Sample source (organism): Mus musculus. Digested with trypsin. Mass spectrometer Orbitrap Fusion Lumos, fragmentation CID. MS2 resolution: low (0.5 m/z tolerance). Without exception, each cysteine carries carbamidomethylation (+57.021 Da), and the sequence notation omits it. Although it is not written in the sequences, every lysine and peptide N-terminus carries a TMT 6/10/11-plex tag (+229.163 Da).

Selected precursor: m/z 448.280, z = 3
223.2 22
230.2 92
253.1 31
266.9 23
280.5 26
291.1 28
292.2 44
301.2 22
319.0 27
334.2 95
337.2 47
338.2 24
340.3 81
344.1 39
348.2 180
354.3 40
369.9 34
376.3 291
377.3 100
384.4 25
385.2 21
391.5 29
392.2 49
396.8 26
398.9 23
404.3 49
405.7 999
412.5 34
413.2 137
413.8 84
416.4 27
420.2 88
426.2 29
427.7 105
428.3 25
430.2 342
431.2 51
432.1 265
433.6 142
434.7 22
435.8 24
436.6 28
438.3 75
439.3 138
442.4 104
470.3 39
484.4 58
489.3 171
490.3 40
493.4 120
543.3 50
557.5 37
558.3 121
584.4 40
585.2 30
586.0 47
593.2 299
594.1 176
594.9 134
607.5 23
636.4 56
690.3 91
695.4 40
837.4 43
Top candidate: RSSFFIK 99%
Modified residues: only the fixed ones; Theoretical neutral mass: 1341.8175 Da; Explained intensity: 15%; Bonds covered: 4 of 6; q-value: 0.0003; Protein: Protein 4.1 (Epb41, P48193); Position in protein: 445-451; Species: Mus musculus; Measured neutral mass: 1341.818 Da
Ions assigned: 376.3 y1, 377.3 y1 iso1, 427.7 b5^2+, 435.8 y5^2+, 442.4 precursor-H2O^3+, 489.3 y2, 490.3 y2 iso1, 636.4 y3